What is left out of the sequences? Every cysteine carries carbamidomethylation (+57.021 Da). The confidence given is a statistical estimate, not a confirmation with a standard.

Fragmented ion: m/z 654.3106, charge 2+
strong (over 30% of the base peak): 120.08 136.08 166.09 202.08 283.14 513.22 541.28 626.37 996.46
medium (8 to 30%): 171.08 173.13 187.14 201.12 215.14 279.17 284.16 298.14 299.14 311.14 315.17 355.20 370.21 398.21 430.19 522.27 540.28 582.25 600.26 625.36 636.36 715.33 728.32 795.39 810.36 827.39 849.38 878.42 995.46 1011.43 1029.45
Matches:
* SNLDPSNVDSLF, 99%
PTMs: none
Theoretical neutral mass: 1306.6041 Da
Precursor mass error: +1.9 ppm
Intensity explained: 46%
Bonds covered: 7 of 11
Protein match: Dolichyl-diphosphooligosaccharide--protein glycosyltransferase subunit 2 (Rpn2, P25235)
Location: 77-88
Taxon: Rattus norvegicus
Precursor neutral mass: 1306.607 Da
Specificity: one end was not made by the enzyme
Residues whose order the peaks leave open: S1-N2, P5-N7, D9-S10
Ions assigned:
120.08,imm F
166.09,y1
173.13,SL-CO internal
201.12,SL internal
202.08,b2
279.17,y2
298.14,b3-NH3
299.14,PSN internal
315.17,b3
430.19,b4
600.26,PSNVDS internal
728.32,b7
810.36,b8-NH3
827.39,b8
878.42,y8
1011.43,b10-H2O
1029.45,b10

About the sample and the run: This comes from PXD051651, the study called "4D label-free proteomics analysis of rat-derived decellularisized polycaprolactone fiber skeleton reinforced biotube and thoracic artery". Organism(s): Rattus norvegicus. Experimental condition: material: decellularized polycaprolactone fiber reinforced biotube. Proteolysis: trypsin. The instrument in this experiment was Orbitrap Fusion; ions were fragmented by HCD.